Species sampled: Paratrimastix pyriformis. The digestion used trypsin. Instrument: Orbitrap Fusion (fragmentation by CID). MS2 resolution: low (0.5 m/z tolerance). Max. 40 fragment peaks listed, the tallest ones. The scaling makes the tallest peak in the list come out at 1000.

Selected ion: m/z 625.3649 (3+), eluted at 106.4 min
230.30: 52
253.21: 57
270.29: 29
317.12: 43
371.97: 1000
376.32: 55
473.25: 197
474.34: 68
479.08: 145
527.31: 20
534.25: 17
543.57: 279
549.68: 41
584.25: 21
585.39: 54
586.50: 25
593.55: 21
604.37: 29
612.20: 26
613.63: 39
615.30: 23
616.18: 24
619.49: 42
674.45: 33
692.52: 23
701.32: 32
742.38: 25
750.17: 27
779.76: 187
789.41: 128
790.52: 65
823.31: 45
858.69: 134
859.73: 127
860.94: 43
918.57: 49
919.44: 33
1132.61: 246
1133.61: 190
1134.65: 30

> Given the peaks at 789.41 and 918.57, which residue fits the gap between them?
The spacing comes out at 129.16. That corresponds to glutamate (E), residue mass 129.04.

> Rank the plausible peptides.
(tmt)-SPLFDEVDLRPK(tmt) 99%

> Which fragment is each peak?
y1 = 376.32 | y2 = 473.25 | y4 = 742.38 | y4^2+ = 371.97 | y6^2+ = 479.08 | y7^2+ = 543.57 | y11^2+ = 779.76 | b1 = 317.12 | b3 = 527.31 | b5 = 789.41 | b6 = 918.57 | b8 = 1132.61 | b10^2+ = 701.32 | b11^2+ = 750.17 | b10-H2O^2+ = 692.52 | prec-H2O^3+ = 619.49 | y2 13C = 474.34 | b5 13C = 790.52 | b6 13C = 919.44 | b8 13C = 1133.61

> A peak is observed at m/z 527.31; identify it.
The ion at m/z 527.31 is b3, corresponding to the first 3 residues (SPL), charge 1+.

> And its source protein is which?
Uncharacterized protein (PAPYR_1766, A0ABQ8UR90), residues 1006 to 1017.

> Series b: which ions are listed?
b1, b3, b5, b6, b8, b10 and b11.